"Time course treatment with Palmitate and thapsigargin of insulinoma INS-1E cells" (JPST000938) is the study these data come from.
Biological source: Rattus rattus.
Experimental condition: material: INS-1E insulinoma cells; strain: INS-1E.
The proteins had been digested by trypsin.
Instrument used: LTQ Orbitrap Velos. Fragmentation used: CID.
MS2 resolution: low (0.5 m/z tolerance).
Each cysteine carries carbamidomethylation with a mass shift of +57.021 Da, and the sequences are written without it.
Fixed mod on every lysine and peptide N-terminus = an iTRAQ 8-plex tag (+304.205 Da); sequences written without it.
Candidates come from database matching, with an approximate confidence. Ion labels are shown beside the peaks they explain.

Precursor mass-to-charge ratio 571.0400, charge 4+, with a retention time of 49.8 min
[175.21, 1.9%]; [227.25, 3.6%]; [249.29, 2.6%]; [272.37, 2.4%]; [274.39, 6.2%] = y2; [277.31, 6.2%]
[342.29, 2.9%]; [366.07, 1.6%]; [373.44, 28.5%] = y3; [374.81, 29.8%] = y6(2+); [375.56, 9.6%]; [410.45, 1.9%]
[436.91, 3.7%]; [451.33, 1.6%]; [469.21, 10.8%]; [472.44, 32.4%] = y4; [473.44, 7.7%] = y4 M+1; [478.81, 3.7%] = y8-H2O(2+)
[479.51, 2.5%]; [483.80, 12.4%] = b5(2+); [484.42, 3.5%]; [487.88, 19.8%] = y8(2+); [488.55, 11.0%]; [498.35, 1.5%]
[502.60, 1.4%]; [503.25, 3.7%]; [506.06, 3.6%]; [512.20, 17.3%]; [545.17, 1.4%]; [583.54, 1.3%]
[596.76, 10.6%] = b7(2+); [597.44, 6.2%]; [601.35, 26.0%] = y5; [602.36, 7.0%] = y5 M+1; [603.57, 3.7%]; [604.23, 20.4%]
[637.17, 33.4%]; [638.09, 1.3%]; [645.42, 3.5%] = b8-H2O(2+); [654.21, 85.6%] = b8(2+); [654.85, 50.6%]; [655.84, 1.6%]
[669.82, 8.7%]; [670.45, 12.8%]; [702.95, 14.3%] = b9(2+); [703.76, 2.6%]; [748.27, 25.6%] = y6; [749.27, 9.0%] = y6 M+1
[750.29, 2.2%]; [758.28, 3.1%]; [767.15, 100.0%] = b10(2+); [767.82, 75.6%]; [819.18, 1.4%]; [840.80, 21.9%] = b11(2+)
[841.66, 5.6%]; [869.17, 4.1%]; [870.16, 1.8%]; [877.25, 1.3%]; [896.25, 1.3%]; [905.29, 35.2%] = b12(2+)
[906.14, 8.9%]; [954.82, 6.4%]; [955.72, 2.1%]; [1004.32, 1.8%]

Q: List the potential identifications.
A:
1. ERNDFPEDPEFEVVVR: 0.99